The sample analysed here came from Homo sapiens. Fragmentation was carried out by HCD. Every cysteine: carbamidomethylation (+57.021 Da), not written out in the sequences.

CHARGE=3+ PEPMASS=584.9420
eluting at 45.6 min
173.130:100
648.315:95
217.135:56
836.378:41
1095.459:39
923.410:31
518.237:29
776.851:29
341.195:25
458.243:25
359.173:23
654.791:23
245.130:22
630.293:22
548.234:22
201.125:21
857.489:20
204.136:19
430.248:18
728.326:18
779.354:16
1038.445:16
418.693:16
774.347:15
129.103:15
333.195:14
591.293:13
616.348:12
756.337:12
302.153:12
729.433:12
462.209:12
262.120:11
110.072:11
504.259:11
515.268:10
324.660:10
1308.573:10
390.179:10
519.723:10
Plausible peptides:
  SLPFGGVGN(+0.98)SGMGSYHGK, probability 0.99
Monoisotopic mass: 1751.7937 Da; Precursor mass error: +6.0 ppm; Intensity explained: 86%; Cleavages seen: 13 of 17; Protein: Aldehyde dehydrogenase, dimeric NADP-preferring (ALDH3A1, P30838); Location: 399-416; Taxon: Homo sapiens; Observed mass: 1751.804 Da; Residues whose order the peaks leave open: S1-L2, G5-V7, G17-K18
Explained peaks: {"110.072": "imm. H", "129.103": "y1-H2O", "173.130": "a2", "201.125": "b2", "204.136": "y2", "217.135": "internal PF-CO", "245.130": "internal PF", "262.120": "internal FGG", "302.153": "internal PFG", "324.660": "y6²⁺", "341.195": "y3", "359.173": "internal PFGG", "390.179": "y7²⁺", "418.693": "y8²⁺", "458.243": "internal PFGGV", "462.209": "y9²⁺", "504.259": "y4", "515.268": "internal PFGGVG", "518.237": "y16³⁺", "519.723": "y10²⁺", "548.234": "y11²⁺", "591.293": "y5", "648.315": "y6", "654.791": "y14²⁺", "728.326": "y15²⁺", "776.851": "y16²⁺", "779.354": "y7", "836.378": "y8", "923.410": "y9", "1038.445": "y10", "1095.459": "y11", "1308.573": "y14"}